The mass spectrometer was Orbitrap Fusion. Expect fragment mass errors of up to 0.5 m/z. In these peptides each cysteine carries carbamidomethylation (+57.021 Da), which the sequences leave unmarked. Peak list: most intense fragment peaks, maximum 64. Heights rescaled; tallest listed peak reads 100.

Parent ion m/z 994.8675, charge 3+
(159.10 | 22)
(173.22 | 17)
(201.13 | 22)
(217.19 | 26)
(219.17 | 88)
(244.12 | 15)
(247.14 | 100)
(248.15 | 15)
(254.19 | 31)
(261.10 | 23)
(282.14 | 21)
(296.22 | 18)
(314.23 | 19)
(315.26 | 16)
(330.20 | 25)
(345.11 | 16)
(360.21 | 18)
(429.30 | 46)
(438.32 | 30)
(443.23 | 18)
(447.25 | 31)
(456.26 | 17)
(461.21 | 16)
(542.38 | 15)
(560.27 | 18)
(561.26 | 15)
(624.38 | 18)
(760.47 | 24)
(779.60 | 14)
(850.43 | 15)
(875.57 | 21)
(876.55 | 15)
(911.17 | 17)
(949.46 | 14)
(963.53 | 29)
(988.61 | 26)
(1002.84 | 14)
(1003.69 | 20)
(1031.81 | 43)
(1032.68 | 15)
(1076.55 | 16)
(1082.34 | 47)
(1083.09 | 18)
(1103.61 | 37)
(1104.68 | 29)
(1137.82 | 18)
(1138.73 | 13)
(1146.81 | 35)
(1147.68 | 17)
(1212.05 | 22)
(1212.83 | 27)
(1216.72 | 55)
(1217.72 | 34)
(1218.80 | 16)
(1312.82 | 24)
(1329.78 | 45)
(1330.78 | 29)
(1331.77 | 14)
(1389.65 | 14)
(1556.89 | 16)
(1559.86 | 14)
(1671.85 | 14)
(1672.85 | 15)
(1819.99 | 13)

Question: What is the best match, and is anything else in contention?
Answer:
#1 VFLSLMETGWFDNLLLDIDK[+8.0142]ADAIVK[+8.0142]	confident, 99%

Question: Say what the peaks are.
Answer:
m/z 254.19: y2
m/z 438.32: y4
m/z 624.38: y6
m/z 760.47: y7
m/z 875.57: y8
m/z 988.61: y9
m/z 1103.61: y10
m/z 1216.72: y11
m/z 1329.78: y12
m/z 1556.89: y14
m/z 1671.85: y15
m/z 1031.81: y18²⁺
m/z 1082.34: y19²⁺
m/z 1146.81: y20²⁺
m/z 1212.05: y21²⁺
m/z 247.14: b2
m/z 360.21: b3
m/z 447.25: b4
m/z 560.27: b5
m/z 461.21: b8²⁺
m/z 1137.82: y20-H2O²⁺
m/z 429.30: b4-H2O
m/z 542.38: b5-H2O
m/z 219.17: a2
m/z 159.10: imm W
m/z 876.55: y8 isotope
m/z 1104.68: y10 isotope
m/z 1217.72: y11 isotope
m/z 1330.78: y12 isotope
m/z 1672.85: y15 isotope

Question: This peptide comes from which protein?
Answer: Serrate RNA effector molecule homolog (SRRT, Q9BXP5), residues 223 to 248.

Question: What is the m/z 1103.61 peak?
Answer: Ion: y10. m/z: 1103.61. Corresponds to the last 10 residues (DIDKADAIVK), charge 1+.

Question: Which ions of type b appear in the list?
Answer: b2, b3, b4, b5 and b8.

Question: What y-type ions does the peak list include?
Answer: y2, y4, y6, y7, y8, y9, y10, y11, y12, y14, y15, y18, y19, y20 and y21.